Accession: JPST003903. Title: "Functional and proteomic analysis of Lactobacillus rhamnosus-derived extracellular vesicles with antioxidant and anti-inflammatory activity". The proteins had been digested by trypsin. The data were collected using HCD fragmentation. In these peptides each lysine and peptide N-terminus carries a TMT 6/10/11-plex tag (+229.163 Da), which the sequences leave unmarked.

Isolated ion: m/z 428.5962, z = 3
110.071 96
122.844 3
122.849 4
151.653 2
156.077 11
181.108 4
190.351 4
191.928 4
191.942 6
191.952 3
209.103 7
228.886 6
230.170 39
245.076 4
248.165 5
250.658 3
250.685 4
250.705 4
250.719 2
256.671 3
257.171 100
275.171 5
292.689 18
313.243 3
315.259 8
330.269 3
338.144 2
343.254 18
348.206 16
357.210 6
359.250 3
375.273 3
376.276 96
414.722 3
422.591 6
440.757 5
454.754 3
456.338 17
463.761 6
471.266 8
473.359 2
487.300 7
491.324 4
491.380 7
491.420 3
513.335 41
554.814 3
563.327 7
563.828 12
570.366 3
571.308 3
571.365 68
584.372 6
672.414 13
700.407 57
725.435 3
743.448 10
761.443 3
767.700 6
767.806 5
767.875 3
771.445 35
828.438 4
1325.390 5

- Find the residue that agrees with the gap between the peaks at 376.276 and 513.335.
  Peak-to-peak difference 137.059; matches histidine (H), residue mass 137.059.

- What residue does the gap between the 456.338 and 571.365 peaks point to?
  A difference of 115.027 is observed; it matches aspartate (D), residue mass 115.027.

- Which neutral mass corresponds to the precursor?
  The expression (m/z − 1.00728) × 3 evaluates to 1282.767 Da.

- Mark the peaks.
  y1 +K at 376.28 | y2 +H at 513.34 | y2 2+ at 257.17 | y3 +A at 584.37 | y3 2+ at 292.69 | y4 2+ +E at 357.21 | y5 +D at 828.44 | y5 2+ at 414.72 | y6 2+ +I at 471.27 | b1 +I at 343.25 | b2 +I at 456.34 | b3 +D at 571.37 | b4 +E at 700.41 | b5 +A at 771.45 | b6 2+ +H at 454.75 | y1-NH3 at 359.25 | y4-H2O 2+ at 348.21 | a1 at 315.26 | a4 at 672.41 | a5 at 743.45 | parent-H2O 3+ at 422.59 | AH-CO internal at 181.11 | AH internal at 209.10 | DE internal at 245.08 | EAH internal at 338.14 | imm. H at 110.07 | whole tag at 230.17

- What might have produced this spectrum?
  IIDEAHK - 99%